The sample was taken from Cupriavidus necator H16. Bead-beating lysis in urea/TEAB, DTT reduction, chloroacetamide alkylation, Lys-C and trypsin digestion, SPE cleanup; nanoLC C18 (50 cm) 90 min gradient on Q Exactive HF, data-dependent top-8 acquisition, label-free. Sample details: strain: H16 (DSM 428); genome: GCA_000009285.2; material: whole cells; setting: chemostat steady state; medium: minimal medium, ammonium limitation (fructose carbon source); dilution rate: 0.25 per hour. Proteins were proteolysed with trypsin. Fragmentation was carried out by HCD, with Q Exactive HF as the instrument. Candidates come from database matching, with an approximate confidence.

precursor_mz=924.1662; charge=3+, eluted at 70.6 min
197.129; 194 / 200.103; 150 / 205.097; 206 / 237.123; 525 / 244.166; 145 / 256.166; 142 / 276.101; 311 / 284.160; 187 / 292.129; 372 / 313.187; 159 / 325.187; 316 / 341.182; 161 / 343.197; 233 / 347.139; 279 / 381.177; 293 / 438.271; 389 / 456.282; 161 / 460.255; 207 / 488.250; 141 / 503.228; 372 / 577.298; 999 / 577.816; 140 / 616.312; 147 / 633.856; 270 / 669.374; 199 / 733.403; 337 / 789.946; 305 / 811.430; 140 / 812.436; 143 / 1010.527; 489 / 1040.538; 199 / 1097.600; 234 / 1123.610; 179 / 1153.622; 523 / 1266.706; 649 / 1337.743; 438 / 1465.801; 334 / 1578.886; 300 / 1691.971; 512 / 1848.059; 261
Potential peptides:
- ALASIPSRDELIAQLLGVM[Oxidation]QAPVSGFA: low, 50%
- ALASIPSRDELLAQLLGVM[Oxidation]QAPVSGFA: low, 50%
I/L variants: identical fragment masses.
Ions assigned (best match):
197.129; 194 (PV internal) / 200.103; 150 (AQ internal) / 205.097; 206 (GF internal) / 237.123; 525 (y2) / 244.166; 145 (?) / 256.166; 142 (b3) / 276.101; 311 (M[Oxidation]Q internal) / 284.160; 187 (PVS internal) / 292.129; 372 (SGF internal) / 313.187; 159 (IAQ internal) / 325.187; 316 (b4-H2O) / 341.182; 161 (PVSG internal) / 343.197; 233 (b4) / 347.139; 279 (M[Oxidation]QA internal) / 381.177; 293 (y4) / 438.271; 389 (b5-H2O) / 456.282; 161 (b5) / 460.255; 207 (?) / 488.250; 141 (PVSGF internal) / 503.228; 372 (?) / 577.298; 999 (y6) / 577.816; 140 (?) / 616.312; 147 (?) / 633.856; 270 (b12++) / 669.374; 199 (b13++) / 733.403; 337 (b14++) / 789.946; 305 (b15++) / 811.430; 140 (?) / 812.436; 143 (?) / 1010.527; 489 (?) / 1040.538; 199 (b10) / 1097.600; 234 (b21++) / 1123.610; 179 (?) / 1153.622; 523 (b11) / 1266.706; 649 (b12) / 1337.743; 438 (b13) / 1465.801; 334 (b14) / 1578.886; 300 (b15) / 1691.971; 512 (b16) / 1848.059; 261 (b18)